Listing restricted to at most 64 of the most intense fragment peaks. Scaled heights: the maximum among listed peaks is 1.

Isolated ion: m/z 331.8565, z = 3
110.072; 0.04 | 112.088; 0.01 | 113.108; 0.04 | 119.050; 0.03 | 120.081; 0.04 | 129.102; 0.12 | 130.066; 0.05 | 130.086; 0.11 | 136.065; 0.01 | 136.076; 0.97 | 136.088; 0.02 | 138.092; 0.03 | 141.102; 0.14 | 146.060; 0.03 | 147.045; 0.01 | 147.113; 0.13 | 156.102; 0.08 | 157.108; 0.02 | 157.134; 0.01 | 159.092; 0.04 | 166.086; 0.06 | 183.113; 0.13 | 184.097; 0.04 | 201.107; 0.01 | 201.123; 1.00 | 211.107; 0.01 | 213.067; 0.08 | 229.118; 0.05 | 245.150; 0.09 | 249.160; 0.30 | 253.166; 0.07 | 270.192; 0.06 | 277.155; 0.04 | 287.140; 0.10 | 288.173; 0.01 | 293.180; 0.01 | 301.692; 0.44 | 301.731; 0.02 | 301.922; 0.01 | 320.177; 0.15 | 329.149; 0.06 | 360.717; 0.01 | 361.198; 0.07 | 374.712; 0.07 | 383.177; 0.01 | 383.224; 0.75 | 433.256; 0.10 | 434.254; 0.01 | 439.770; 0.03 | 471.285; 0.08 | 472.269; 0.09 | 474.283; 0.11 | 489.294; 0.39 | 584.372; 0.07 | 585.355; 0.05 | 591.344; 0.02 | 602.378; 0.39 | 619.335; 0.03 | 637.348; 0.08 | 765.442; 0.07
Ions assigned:
imm R-NH3: 112.09
y1-H2O: 129.10
y1-NH3: 130.09
imm Y: 136.08
y1: 147.11
imm W: 159.09
a2: 201.12
b2-H2O: 211.11
b2: 229.12
y3^2: 245.15
internal-LY-CO: 249.16
internal-IR: 270.19
internal-LY: 277.16
y4-NH3^2: 293.18
y4^2: 301.69
y5-NH3^2: 374.71
y5^2: 383.22
internal-YIR: 433.26
y6^2: 439.77
y3-H2O: 471.29
y3-NH3: 472.27
y3: 489.29
y4-NH3: 585.36
y4: 602.38
internal-YIRW: 619.34
y5: 765.44
ID: DLYIRWK (confidence 99%)
Elemental formula: C48H72N12O11
Mass error: +3.3 ppm
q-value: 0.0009
Measured neutral mass: 992.548 Da
Order taken from the database: R5-W6

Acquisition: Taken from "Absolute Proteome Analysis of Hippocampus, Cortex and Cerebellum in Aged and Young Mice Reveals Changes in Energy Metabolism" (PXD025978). The analysed material came from Mus musculus. Recorded for this sample: strain: C57BL/10J; extract: SDS lysate, MED FASP LysC and trypsin digest. The proteins underwent trypsin digestion. Measured on Q Exactive HF (HCD).